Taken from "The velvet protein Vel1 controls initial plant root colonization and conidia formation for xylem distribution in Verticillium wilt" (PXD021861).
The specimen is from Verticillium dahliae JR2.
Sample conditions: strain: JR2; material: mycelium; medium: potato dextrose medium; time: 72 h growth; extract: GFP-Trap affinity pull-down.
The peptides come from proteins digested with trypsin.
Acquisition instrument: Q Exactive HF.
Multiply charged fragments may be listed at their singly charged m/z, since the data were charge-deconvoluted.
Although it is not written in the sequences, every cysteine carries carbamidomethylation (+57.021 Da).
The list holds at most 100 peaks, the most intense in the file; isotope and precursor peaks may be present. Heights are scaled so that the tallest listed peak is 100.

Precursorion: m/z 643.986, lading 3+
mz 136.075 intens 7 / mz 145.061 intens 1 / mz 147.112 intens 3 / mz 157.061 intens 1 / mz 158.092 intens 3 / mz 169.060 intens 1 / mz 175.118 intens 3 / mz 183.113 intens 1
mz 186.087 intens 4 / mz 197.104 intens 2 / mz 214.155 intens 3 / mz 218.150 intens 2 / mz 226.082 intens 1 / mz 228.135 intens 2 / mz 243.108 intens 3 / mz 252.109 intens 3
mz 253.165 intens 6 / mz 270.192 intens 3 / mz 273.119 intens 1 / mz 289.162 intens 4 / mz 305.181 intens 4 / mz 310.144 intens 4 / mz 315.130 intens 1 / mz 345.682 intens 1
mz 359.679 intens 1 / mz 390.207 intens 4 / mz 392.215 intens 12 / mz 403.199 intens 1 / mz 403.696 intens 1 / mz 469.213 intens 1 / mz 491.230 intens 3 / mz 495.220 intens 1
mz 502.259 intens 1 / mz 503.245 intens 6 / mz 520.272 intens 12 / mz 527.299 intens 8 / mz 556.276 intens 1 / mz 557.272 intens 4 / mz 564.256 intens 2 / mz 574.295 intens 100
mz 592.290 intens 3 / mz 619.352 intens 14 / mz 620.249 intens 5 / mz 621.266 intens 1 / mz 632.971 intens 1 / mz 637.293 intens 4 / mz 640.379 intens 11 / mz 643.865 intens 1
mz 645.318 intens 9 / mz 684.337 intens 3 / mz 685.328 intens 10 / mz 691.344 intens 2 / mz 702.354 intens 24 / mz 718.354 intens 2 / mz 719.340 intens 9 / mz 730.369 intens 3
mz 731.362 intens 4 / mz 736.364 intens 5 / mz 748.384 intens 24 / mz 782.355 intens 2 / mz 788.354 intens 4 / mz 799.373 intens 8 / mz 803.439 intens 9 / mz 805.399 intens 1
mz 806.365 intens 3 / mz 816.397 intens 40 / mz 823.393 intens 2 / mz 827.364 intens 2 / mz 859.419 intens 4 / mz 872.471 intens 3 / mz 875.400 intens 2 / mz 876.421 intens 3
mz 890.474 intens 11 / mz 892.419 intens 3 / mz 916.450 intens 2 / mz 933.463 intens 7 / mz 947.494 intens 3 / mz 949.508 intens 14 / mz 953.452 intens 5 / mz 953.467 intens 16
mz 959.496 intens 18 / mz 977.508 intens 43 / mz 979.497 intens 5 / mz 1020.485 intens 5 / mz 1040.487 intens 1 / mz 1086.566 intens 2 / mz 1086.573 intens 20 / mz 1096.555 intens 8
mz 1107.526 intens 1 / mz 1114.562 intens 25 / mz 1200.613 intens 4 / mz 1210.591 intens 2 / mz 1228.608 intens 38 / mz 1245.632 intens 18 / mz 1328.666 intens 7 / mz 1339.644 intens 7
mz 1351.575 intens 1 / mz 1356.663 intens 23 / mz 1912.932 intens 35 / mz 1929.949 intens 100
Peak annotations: 158.092 is y1-NH3 | 175.118 is y1 | 228.135 is a3 | 273.119 is y2-NH3 | 556.276 is y5-H2O | 557.272 is y5-NH3 | 564.256 is b12++ | 574.295 is y5 | 782.355 is b8-NH3 | 799.373 is b8 | 803.439 is y7 | 947.494 is y9 | 1114.562 is y11-NH3 | 1228.608 is y12 | 1328.666 is a14 | 1339.644 is b14-NH3 | 1356.663 is b14 | 1929.949 is parent
Matches:
1) TPGCGKTPPSSGTKNIGDR	0.85
Elemental formula: C78H132N26O29S
Intensity explained: 39%
Backbone bonds with an ion: 6 of 18
Observed mass: 1928.936 Da
Residues whose order the peaks leave open: T1-T7, P9-S10, S11-G12, T13-K14, N15-D18